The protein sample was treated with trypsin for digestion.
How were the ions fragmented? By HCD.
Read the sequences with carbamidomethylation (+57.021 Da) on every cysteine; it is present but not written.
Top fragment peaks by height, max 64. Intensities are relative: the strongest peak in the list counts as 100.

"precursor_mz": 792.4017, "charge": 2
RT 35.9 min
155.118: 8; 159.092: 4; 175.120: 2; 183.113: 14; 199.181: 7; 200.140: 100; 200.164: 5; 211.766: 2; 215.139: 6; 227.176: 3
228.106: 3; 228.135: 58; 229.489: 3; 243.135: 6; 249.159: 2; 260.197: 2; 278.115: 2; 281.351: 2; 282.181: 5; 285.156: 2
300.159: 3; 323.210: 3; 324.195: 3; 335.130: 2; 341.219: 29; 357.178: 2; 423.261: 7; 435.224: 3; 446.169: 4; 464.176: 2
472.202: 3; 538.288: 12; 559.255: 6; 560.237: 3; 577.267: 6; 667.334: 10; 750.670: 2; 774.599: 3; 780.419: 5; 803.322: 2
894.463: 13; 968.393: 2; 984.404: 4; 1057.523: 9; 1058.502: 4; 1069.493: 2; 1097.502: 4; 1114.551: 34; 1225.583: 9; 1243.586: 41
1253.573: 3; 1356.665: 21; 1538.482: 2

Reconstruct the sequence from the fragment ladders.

In neutral form, the 2+ precursor at m/z 792.4017 has a mass of 1582.789 Da.

The y ladder begins at 19.018 (water plus a proton) and is read from the C-terminus:
y2 260.197: +241.179 = possibly K + L/I
y3 423.261: +163.064 = Y
y4 538.288: +115.027 = D
y5 667.334: +129.046 = E
y6 780.419: +113.085 = L/I
y7 894.463: +114.044 = N
y8 1057.523: +163.060 = Y
y9 1114.551: +57.028 = G
y10 1243.586: +129.035 = E
y11 1356.665: +113.079 = L/I
Gap from the last y ion to MH+: 227.13 = possibly A + R, or L/I + N, or Q + V

b ladder, read from the N-terminal end, beginning with a proton (1.007):
b2 228.135: +227.128 = possibly A + R, or L/I + N, or Q + V
b3 341.219: +113.084 = L/I

Sequence with mass gaps: [227.128 Da]LEGYNLEDY[241.179 Da]. Each L may be isoleucine.

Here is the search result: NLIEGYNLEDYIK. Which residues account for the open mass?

227.128 = NL (calculated 227.127)
241.179 = IK (calculated 241.179)
Its calculated mass is 1582.788 Da, and the precursor gives 1582.789.

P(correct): 0.99
Explained peaks: 199.181 -> int. LI-28 | 200.140 -> a2 | 215.139 -> int. IE-28 | 227.176 -> int. LI | 228.135 -> b2 | 243.135 -> int. IE | 260.197 -> y2 | 278.115 -> int. YN | 323.210 -> b3-18 | 324.195 -> b3-17 | 341.219 -> b3 | 357.178 -> int. NLE | 423.261 -> y3 | 464.176 -> int. EGYN | 472.202 -> int. NLED | 538.288 -> y4 | 667.334 -> y5 | 780.419 -> y6 | 894.463 -> y7 | 1057.523 -> y8 | 1114.551 -> y9 | 1225.583 -> y10-18 | 1243.586 -> y10 | 1356.665 -> y11